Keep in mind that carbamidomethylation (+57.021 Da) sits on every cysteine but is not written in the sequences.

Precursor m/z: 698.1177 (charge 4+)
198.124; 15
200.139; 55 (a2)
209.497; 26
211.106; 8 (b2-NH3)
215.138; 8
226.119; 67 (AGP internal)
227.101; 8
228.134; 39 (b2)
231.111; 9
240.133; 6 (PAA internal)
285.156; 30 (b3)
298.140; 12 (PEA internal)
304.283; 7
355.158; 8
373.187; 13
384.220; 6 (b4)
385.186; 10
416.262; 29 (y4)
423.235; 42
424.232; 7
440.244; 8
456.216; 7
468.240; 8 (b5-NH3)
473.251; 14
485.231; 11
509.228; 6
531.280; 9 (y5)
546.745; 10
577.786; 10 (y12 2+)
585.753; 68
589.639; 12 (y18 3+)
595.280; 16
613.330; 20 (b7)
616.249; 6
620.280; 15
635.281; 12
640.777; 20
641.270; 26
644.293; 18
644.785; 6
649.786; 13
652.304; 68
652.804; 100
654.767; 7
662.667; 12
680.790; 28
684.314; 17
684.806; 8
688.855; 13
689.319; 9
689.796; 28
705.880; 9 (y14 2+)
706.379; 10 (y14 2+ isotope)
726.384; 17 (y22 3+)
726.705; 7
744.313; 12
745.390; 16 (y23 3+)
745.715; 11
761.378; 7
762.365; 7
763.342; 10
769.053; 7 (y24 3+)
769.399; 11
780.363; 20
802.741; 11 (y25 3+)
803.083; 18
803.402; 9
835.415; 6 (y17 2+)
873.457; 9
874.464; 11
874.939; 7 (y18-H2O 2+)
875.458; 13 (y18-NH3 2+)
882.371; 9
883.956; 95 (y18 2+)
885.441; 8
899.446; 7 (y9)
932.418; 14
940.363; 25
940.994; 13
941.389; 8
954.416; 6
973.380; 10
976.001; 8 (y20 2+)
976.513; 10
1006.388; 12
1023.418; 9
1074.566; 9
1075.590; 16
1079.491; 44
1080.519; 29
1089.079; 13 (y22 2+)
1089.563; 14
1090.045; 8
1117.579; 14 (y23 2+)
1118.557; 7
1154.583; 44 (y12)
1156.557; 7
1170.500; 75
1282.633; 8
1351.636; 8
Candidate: NLGVTAGPEALPSGDKKPTGPAAEN[Deamidated]GLAR
Estimated probability: 0.95
Formula: C119H197N35O42; Error: +2.2 ppm; Explained intensity: 33%; Source protein: RNA recognition motif-containing protein (TGGT1_294710, A0A125YVJ2); Residues: 611-639; Order taken from the database: N1-L2, P8-E9, A10-L11, S13-D15, P18-G20, P21-E24, G26-R29

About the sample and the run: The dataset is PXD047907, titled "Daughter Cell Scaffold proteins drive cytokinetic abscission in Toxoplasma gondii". This sample is of Toxoplasma gondii GT1 origin. Sample conditions: material: tachyzoites. The proteins were cleaved with trypsin. Instrument | Q Exactive.